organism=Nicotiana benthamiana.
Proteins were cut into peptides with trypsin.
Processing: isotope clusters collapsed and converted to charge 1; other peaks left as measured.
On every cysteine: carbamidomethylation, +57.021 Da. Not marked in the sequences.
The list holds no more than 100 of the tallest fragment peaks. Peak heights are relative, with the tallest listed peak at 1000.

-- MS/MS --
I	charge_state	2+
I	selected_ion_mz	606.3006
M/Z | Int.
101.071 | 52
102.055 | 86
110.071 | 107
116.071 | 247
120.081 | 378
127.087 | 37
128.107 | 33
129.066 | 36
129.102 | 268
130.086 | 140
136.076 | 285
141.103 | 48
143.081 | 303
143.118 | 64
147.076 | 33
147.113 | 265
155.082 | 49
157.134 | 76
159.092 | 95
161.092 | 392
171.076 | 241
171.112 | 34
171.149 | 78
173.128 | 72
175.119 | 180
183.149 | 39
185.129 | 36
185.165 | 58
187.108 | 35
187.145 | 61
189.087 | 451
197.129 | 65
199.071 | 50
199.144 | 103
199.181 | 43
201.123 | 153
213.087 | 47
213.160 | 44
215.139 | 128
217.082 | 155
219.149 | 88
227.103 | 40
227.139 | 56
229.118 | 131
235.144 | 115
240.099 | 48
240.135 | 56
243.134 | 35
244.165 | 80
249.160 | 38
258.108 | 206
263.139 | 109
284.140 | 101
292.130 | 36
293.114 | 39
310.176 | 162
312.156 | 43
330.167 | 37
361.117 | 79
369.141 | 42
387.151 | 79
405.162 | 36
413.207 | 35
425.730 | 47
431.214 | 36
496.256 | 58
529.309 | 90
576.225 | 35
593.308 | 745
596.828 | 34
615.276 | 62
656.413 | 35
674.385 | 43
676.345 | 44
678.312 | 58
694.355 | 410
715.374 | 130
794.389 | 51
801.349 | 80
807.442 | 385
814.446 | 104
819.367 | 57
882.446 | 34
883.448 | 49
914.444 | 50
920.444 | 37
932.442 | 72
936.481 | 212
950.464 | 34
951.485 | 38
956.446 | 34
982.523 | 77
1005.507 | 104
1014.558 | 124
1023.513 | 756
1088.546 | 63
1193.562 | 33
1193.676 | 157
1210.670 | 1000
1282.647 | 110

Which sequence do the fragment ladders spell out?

Taking the precursor at m/z 606.3006 with its charge of 2+, we get a neutral mass of 1210.587 Da.

Here is the y series, read from the C-terminus and starting from water plus a proton (19.018):
y1 147.113: +128.095 = K
y2 310.176: +163.063 = Y
y3 496.256: +186.080 = W
y4 593.308: +97.052 = P
y5 694.355: +101.047 = T
y6 807.442: +113.087 = L/I
y7 936.481: +129.039 = E
y8 1023.513: +87.032 = S
What is left from the last y ion to MH+: 188.08 = a gap (could be G + M, or S + T, in either order)

b ladder (N-terminus first), start = proton (1.007):
b2 189.087: +188.080 = a gap (could be G + M, or S + T, in either order)
b4 405.162: +216.075 = a gap (could be D + T, or E + S, in either order)

Sequence with mass gaps: <188.080>SELTPWYK. L stands for leucine or isoleucine, which have the same mass.

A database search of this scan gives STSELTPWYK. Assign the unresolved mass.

The gap of 188.080 is ST, calculated 188.080.
Total: 1210.587 Da calculated, 1210.587 Da from the precursor.

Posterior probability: 0.99
Fragment matches:
mz,ion
147.113,y1
310.176,y2
496.256,y3
593.308,y4
694.355,y5
807.442,y6
936.481,y7
1023.513,y8
189.087,b2
405.162,b4
129.102,y1-H2O
130.086,y1-NH3
676.345,y5-H2O
1005.507,y8-H2O
171.076,b2-H2O
258.108,b3-H2O
387.151,b4-H2O
161.092,a2
187.145,int(LT-CO)
197.129,int(LT-H2O)
199.071,int(SE-H2O)
215.139,int(LT)
217.082,int(SE)
243.134,int(EL)
284.140,int(PW)
312.156,int(SEL-H2O)
330.167,int(SEL)
431.214,int(TSEL)
102.055,imm E
136.076,imm Y
159.092,imm W